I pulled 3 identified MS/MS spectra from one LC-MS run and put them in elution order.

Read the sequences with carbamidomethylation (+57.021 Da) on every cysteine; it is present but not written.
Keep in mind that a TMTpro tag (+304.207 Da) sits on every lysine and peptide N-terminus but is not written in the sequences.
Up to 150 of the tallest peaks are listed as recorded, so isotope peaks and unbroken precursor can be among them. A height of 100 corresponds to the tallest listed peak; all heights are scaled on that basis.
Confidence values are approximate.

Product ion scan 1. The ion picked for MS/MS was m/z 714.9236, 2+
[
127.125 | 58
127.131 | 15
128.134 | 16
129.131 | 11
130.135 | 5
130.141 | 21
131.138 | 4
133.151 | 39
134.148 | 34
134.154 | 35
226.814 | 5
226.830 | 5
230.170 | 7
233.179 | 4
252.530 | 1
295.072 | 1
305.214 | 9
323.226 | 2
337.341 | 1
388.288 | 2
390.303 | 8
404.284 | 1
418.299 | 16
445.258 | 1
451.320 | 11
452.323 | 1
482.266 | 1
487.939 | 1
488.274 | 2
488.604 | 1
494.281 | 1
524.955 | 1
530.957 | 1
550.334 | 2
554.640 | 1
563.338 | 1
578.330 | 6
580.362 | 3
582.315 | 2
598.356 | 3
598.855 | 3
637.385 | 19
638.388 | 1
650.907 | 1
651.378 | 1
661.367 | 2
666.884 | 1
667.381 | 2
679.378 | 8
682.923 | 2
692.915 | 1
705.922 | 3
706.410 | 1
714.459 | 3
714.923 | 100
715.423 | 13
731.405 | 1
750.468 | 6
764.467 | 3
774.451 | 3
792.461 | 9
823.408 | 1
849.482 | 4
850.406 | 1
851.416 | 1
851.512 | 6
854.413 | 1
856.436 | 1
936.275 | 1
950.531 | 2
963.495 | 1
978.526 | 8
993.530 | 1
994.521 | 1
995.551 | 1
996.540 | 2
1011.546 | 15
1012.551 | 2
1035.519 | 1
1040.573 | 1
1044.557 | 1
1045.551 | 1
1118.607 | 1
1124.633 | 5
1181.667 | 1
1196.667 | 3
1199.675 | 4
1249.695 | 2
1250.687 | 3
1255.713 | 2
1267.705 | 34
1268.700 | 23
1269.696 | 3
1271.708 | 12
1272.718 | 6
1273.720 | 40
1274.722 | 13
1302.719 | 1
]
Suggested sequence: ICTLGEK (confidence 99%)
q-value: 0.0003
Peak labels: 714.92 = precursor^2, 127.13 = reporter ion, 133.15 = reporter ion, 134.15 = reporter ion, 134.15 = reporter ion, 130.14 = reporter ion, 637.39 = y3, 128.13 = reporter ion, 418.30 = b1, 1011.55 = y6, 127.13 = reporter ion, 715.42 = precursor^2 M+1, 451.32 = y1, 129.13 = reporter ion, 792.46 = b4, 305.21 = cleaved tag, 679.38 = b3, 390.30 = a1, 978.53 = b6, 578.33 = b2, 750.47 = y4, 851.51 = y5, 130.14 = reporter ion, 849.48 = b5, 131.14 = reporter ion, 580.36 = y2, 774.45 = b4-18, 764.47 = a4, 705.92 = precursor-18^2, 1012.55 = y6 M+1, 950.53 = a6, 661.37 = b3-18, 550.33 = a2, 651.38 = a3, 563.34 = y2-17, 706.41 = precursor-17^2, 452.32 = y1 M+1, 994.52 = y6-17, 993.53 = y6-18, 638.39 = y3 M+1

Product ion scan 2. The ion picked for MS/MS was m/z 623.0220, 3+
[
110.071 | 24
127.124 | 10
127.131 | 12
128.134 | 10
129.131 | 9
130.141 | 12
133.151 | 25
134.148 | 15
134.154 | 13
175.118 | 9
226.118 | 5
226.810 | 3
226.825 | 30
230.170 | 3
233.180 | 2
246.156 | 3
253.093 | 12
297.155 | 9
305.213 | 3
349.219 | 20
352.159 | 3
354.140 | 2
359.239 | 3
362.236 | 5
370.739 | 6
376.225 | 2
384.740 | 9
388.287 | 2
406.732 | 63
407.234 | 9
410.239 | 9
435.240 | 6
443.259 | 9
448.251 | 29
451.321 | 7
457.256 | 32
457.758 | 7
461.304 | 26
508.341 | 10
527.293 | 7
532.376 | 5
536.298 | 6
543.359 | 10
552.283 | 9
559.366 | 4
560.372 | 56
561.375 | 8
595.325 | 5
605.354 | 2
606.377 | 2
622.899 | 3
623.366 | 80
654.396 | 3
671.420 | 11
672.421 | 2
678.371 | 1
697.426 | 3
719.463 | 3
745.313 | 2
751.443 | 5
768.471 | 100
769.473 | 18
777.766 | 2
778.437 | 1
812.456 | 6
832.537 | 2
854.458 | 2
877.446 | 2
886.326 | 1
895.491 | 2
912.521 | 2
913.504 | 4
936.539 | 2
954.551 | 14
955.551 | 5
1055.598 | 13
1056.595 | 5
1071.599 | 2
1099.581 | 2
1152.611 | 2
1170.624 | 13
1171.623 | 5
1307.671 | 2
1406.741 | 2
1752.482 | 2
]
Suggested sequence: GVVHDTWPQALIAR (confidence 99%)
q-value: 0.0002
Peak labels: 768.47 = y7, 406.73 = b5^2, 560.37 = b3, 457.26 = b6^2, 448.25 = b6-18^2, 461.30 = b2, 133.15 = reporter ion, 110.07 = imm(H), 349.22 = b4^2, 769.47 = y7 M+1, 134.15 = reporter ion, 954.55 = y8, 1170.62 = y10, 1055.60 = y9, 134.15 = reporter ion, 130.14 = reporter ion, 127.13 = reporter ion, 253.09 = HD internal, 671.42 = y6, 543.36 = y5, 127.12 = reporter ion, 128.13 = reporter ion, 407.23 = b5^2 M+1, 384.74 = y7^2, 175.12 = y1, 410.24 = PQAL internal, 297.16 = PQA internal, 129.13 = reporter ion, 561.38 = b3 M+1, 457.76 = b6^2 M+1, 812.46 = b5, 751.44 = y7-17, 226.12 = PQ internal, 1056.60 = y9 M+1, 955.55 = y8 M+1, 1171.62 = y10 M+1, 532.38 = a3, 362.24 = b1, 913.50 = b6, 697.43 = b4, 654.40 = y6-17, 305.21 = cleaved tag, 352.16 = VHD internal, 359.24 = y3, 246.16 = y2, 376.23 = y7-17^2, 1307.67 = y11, 895.49 = b6-18, 354.14 = HDT internal, 672.42 = y6 M+1, 1099.58 = b7, 1152.61 = y10-18, 1406.74 = y12

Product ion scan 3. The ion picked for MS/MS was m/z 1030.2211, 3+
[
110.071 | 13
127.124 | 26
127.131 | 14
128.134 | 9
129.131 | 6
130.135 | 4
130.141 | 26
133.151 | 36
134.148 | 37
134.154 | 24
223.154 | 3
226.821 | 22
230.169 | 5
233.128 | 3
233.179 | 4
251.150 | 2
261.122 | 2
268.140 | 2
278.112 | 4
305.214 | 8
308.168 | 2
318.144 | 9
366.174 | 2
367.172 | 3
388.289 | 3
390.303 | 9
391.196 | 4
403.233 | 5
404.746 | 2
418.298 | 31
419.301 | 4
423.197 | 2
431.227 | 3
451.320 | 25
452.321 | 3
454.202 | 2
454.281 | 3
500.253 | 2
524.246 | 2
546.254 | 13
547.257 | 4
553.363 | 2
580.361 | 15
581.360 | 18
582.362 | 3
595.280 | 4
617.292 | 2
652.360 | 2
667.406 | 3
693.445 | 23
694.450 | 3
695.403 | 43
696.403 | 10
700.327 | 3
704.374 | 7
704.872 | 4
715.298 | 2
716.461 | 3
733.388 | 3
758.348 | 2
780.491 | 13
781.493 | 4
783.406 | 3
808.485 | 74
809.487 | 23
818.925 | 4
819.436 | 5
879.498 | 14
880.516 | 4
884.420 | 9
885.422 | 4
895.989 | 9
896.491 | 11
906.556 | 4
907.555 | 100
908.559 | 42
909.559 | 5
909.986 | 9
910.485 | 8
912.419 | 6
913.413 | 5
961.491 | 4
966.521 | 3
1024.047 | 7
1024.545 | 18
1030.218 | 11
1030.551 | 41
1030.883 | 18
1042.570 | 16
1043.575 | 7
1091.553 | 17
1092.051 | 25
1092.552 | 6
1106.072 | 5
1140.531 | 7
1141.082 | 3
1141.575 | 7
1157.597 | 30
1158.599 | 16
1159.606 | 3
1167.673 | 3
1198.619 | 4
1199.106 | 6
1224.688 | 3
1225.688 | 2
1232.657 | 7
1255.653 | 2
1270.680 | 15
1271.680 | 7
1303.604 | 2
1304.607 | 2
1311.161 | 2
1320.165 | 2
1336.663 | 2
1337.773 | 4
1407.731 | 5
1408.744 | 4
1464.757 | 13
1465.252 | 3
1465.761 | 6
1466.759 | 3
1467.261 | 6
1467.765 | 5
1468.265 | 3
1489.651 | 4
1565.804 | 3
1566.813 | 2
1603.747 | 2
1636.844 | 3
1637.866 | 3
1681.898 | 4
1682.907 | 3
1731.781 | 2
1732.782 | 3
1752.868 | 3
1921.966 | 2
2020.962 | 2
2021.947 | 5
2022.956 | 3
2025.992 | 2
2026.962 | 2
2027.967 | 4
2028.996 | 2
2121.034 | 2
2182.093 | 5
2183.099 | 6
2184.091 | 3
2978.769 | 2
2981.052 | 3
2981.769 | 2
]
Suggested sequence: LYNIVPYGIDATGHIDYADLEK (confidence 99%)
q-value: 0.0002
Peak labels: 907.56 = b5, 808.49 = b4, 695.40 = b3, 908.56 = b5 M+1, 134.15 = reporter ion, 133.15 = reporter ion, 418.30 = b1, 1157.60 = y7, 127.12 = reporter ion, 130.14 = reporter ion, 1092.05 = y17^2 M+1, 451.32 = y1, 134.15 = reporter ion, 693.45 = y3, 809.49 = b4 M+1, 581.36 = b2, 1024.55 = precursor-17^3, 1091.55 = y17^2, 1042.57 = y6, 1158.60 = y7 M+1, 580.36 = y2, 1270.68 = y8, 127.13 = reporter ion, 879.50 = y5, 1464.76 = y10, 546.25 = PYGID internal, 780.49 = a4, 110.07 = imm(H), 1030.22 = precursor^3, 696.40 = b3 M+1, 128.13 = reporter ion, 909.99 = b14^2, 390.30 = a1, 318.14 = PYG internal, 305.21 = cleaved tag, 910.49 = b14^2 M+1, 1271.68 = y8 M+1, 1024.05 = b16^2, 1043.58 = y6 M+1, 704.37 = y9^2, 1141.58 = b18^2 M+1, 129.13 = reporter ion, 2183.10 = y17 M+1, 1465.76 = y10 M+1, 1092.55 = y17^2 M+2, 2182.09 = y17, 909.56 = b5 M+2, 1407.73 = y9, 1467.77 = y10 M+3, 419.30 = b1 M+1, 818.93 = y12^2, 1408.74 = y9 M+1, 704.87 = y9^2 M+1, 1681.90 = b13, 278.11 = YN internal, 391.20 = YNI internal, 961.49 = y15^2, 1337.77 = b9, 781.49 = a4 M+1, 547.26 = PYGID internal M+1, 130.14 = reporter ion, 1565.80 = y11, 1466.76 = y10 M+2, 694.45 = y3 M+1, 1141.08 = b18^2, 1224.69 = b8, 233.13 = PY-28 internal, 667.41 = a3, 1167.67 = b7, 1636.84 = y12, 966.52 = b15^2, 1159.61 = y7 M+2, 431.23 = PYGI internal, 1682.91 = b13 M+1, 582.36 = b2 M+1, 783.41 = y11^2, 452.32 = y1 M+1, 223.15 = HI-28 internal, 367.17 = ATGH internal, 2184.09 = y17 M+2, 617.29 = PYGIDA internal, 423.20 = GHID internal, 1566.81 = y11 M+1, 261.12 = PY internal, 366.17 = HID internal, 251.15 = HI internal, 1921.97 = y15, 553.36 = a2, 308.17 = GHI internal, 1225.69 = b8 M+1, 1311.16 = b21-17^2

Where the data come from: The proteins had been digested by trypsin. Mass spectrometer: Orbitrap Fusion Lumos.